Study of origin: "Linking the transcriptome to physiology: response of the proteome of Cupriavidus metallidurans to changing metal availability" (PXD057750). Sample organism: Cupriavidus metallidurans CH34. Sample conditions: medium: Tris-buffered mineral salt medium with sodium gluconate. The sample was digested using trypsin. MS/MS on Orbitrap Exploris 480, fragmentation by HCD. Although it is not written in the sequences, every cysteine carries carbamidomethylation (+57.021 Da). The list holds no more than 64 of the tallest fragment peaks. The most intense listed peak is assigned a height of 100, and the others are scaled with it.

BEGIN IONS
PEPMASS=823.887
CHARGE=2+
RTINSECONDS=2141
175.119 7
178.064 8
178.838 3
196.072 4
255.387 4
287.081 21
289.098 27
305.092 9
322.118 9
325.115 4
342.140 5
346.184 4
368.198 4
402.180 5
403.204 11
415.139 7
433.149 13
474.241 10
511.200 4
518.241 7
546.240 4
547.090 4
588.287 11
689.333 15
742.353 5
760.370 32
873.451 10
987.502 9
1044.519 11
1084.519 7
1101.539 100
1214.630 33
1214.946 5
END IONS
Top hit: GSCQIGGNIATNAGGNR (0.99)
Monoisotopic mass: 1645.7591 Da
Intensity explained: 87%
Bonds covered: 13 of 16
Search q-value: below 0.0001
Protein match: Oxidoreductase, FAD linked, C-terminal domain protein (Rmet_1608, Q1LMY5)
Organism: Cupriavidus metallidurans
Peak labels: 175.119 is y1 | 346.184 is y3 | 403.204 is y4 | 474.241 is y5 | 588.287 is y6 | 689.333 is y7 | 760.370 is y8 | 873.451 is y9 | 987.502 is y10 | 1044.519 is y11 | 1101.539 is y12 | 1214.630 is y13 | 305.092 is b3 | 433.149 is b4 | 546.240 is b5 | 742.353 is y8-H2O | 1084.519 is y12-NH3 | 287.081 is b3-H2O | 415.139 is b4-H2O | 518.241 is a5 | 289.098 is internal CQ | 402.180 is internal CQI